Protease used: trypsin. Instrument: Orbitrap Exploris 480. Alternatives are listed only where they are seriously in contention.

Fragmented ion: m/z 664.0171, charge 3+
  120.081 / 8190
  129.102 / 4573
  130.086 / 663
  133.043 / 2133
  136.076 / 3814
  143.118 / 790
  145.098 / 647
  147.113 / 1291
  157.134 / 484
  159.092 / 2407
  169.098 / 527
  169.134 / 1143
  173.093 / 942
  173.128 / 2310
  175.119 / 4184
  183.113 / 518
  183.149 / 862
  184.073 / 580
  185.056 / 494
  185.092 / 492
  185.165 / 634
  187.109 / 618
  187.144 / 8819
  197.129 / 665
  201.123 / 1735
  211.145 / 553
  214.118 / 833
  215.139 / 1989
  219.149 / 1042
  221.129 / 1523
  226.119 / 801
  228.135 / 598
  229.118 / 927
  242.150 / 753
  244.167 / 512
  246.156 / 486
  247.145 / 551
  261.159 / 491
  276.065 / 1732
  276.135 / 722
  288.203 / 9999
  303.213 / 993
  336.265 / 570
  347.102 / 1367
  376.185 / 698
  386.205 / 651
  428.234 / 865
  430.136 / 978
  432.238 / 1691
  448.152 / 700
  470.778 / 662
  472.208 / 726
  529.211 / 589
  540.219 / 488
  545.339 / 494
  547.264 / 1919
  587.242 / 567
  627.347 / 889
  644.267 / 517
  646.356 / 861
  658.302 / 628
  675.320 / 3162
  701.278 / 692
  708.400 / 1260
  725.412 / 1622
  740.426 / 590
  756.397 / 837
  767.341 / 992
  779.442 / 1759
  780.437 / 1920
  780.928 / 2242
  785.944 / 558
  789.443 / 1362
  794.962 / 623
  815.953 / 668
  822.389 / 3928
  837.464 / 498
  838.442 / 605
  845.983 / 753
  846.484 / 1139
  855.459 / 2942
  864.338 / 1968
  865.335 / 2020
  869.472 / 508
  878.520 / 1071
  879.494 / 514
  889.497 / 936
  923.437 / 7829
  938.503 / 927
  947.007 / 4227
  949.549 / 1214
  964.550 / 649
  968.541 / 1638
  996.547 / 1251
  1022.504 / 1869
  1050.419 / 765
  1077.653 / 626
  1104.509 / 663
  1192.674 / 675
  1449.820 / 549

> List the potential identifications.
VNKEGVLDLVTFQDWAR
Chance of being right: 99%

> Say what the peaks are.
imm(F)	120.081
imm(W)	159.092
y(1)	175.119
b(2)	214.118
y(2)	246.156
b(8)^2	428.234
y(3)	432.238
y(4)	547.264
b(6)	627.347
y(5)	675.320
b(7)	740.426
y(6)	822.389
b(8)	855.459
y(7)	923.437
b(9)	968.541
y(8)	1022.504

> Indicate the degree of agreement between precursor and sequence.
m/z (calc) = 664.0179; error = -1.3 ppm.